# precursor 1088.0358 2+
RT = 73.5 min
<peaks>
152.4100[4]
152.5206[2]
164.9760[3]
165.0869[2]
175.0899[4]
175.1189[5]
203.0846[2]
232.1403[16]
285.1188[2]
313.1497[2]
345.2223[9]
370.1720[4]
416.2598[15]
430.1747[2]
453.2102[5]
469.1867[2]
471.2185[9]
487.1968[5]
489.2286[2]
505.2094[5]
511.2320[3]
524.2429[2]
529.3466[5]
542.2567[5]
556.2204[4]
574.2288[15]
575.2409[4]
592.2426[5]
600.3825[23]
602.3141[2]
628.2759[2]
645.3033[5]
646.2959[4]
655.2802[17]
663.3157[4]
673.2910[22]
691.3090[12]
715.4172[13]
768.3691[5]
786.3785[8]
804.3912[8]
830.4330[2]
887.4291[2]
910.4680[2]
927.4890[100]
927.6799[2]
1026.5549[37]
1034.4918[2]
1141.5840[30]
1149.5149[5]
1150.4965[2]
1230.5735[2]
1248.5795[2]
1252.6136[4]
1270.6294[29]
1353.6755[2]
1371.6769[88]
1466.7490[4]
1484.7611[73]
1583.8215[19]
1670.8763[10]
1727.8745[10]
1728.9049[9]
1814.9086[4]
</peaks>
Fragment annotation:
ion	m/z
y(1)	175.1189
y(2)	232.1403
y(3)	345.2223
y(4)	416.2598
y(5)	529.3466
y(6)	600.3825
y(7)	715.4172
y(8)	830.4330
y(9)	927.4890
y(10)	1026.5549
y(11)	1141.5840
y(12)	1270.6294
y(13)	1371.6769
y(14)	1484.7611
y(15)	1583.8215
y(16)	1670.8763
y(17)	1727.8745
y(18)	1814.9086
b(2)	203.0846
b(6)	505.2094
b(7)	592.2426
b(8)	691.3090
b(9)	804.3912
b(11)	1034.4918
b(12)	1149.5149
b(13)	1248.5795
y(9)-17	910.4680
y(12)-18	1252.6136
y(13)-18	1353.6755
y(14)-18	1466.7490
b(5)-18	430.1747
b(6)-18	487.1968
b(7)-18	574.2288
b(8)-18	673.2910
b(9)-18	786.3785
b(10)-18	887.4291
b(13)-18	1230.5735
a(2)	175.0899
a(8)	663.3157
Candidate: AMTGSGSVITEDVPDDALALGR
Match probability: 0.99
Other possibilities: none found
Modified residues: none
Molecular formula: C90H151N25O35S
Calculated mass: 2174.0525 Da
Precursor mass error: +2.1 ppm
Bonds covered: 19 of 21
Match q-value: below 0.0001
From protein: Bifunctional protein GlmU (glmU, A1AZN6)
Position in protein: 402-423
Precursor neutral mass: 2174.057 Da

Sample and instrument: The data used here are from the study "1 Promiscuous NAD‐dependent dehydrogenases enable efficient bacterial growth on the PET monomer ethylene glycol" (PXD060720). The sample is from Paracoccus denitrificans SD1. Sample conditions: material: cells. Protein digestion was performed with trypsin. Mass spectrometer Orbitrap Exploris 480, fragmentation HCD.